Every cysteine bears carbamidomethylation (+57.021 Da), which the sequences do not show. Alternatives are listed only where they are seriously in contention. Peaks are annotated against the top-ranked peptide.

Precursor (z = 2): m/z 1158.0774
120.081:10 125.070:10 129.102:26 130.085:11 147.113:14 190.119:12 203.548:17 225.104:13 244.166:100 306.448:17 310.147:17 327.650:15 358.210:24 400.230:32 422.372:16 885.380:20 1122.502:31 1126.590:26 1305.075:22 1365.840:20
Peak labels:
mz,ion
147.11,y1
244.17,y2
358.21,y3
400.23,b3
129.10,y1-H2O
130.09,y1-NH3
120.08,imm F
Possible sequences:
  RKDGVFM[+15.9949]YFEDNAGVIVNPK: 60%
Measured neutral mass: 2314.140 Da

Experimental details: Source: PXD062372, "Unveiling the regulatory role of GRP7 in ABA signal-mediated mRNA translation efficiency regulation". The material is from Arabidopsis thaliana. Recorded for this sample: material: seedlings, 3 days old; strain: Col-0; genotype: pACTIN2::FLAG-eL18y transgenic; extract: anti-FLAG immunoprecipitate; method: in-gel digest, nanoLC-MS/MS Q Exactive. Proteolysis was carried out with trypsin. Fragmentation was done with HCD.